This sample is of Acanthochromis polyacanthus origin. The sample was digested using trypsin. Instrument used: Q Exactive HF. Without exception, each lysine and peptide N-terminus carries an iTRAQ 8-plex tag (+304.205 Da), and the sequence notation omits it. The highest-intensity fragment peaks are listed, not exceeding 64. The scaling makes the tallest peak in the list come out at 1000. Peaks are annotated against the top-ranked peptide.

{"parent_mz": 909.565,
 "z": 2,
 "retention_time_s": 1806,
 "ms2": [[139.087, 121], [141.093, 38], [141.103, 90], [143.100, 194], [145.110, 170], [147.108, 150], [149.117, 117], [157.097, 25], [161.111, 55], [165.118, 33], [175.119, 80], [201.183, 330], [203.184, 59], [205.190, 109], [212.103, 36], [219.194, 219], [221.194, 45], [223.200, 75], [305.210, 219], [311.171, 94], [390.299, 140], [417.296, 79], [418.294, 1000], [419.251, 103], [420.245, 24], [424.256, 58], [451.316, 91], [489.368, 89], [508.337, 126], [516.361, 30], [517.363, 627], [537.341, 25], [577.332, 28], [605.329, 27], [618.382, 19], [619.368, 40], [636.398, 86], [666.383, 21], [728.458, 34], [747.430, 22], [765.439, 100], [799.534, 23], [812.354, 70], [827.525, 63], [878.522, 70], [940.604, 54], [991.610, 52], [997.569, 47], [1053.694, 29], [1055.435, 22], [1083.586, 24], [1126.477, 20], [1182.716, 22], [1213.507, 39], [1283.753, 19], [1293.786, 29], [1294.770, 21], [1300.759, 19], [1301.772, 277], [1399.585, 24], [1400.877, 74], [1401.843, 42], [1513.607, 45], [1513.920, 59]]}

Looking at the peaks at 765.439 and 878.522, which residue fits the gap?
For a gap of 113.083, the match is leucine or isoleucine (L/I), with residue mass 113.084.

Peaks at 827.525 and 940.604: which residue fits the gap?
Gap 113.079: leucine or isoleucine (L/I), residue mass 113.084.

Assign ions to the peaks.
451.316 (y1 +K) | 508.337 (y2 +G) | 636.398 (y3 +Q) | 765.439 (y4 +E) | 878.522 (y5 +L) | 991.610 (y6 +L) | 1301.772 (y9 +PNV) | 418.294 (b1 +I) | 517.363 (b2 +V) | 728.458 (b4 +PN) | 827.525 (b5 +V) | 940.604 (b6 +L) | 1053.694 (b7 +L) | 618.382 (y3-H2O) | 619.368 (y3-NH3) | 747.430 (y4-H2O) | 1283.753 (y9-H2O) | 390.299 (a1) | 489.368 (a2) | 799.534 (a5) | 212.103 (int PN) | 311.171 (int VPN) | 424.256 (int PNVL) | 537.341 (int PNVLL) | 666.383 (int PNVLLE) | 305.210 (whole tag)

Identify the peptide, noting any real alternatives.
IVPNVLLEQGK
Conf.: 99%
Other contenders: n/a

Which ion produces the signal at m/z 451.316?
m/z 451.316: y1, the last residue (K), charge 1+.

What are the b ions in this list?
b1, b2, b4, b5, b6 and b7.